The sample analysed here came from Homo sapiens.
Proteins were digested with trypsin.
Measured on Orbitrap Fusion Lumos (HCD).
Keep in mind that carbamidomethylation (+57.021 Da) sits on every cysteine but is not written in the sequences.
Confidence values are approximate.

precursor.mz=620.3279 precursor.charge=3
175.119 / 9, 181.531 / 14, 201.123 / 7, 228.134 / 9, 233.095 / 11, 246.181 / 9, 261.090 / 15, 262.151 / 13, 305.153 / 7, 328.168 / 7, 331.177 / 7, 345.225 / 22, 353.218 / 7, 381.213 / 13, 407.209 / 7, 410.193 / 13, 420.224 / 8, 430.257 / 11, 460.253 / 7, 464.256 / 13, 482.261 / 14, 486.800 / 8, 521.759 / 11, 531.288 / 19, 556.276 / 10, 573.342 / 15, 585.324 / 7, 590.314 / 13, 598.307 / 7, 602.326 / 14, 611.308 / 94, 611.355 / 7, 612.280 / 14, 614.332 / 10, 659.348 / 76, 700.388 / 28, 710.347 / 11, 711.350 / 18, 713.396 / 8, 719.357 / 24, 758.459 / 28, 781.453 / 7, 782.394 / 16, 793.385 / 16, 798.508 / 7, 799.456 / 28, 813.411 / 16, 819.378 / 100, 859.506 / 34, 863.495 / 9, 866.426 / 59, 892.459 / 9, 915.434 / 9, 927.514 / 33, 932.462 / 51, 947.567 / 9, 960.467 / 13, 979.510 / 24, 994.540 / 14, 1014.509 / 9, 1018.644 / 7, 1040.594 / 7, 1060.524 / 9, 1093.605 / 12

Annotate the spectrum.
y8 = 819.378, y7 = 659.348, y9 = 932.462, b8 = 927.514, b6 = 700.388, b7 = 799.456, y3 = 345.225, y5 = 531.288, y6 = 602.326, y8(2+) = 410.193, y10-H2O(2+) = 521.759, y9-NH3 = 915.434, y10 = 1060.524, internal VQ = 228.134, y1 = 175.119, b9 = 1040.594, y4 = 460.253, b7-H2O = 781.453

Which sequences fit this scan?
LTKEDLVQICGAADGIR (99%)

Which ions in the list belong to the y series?
y1, y3, y4, y5, y6, y7, y8, y9 and y10.

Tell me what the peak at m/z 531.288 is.
For m/z 531.288, the assignment is y5: the last 5 residues (ADGIR), charge 1+.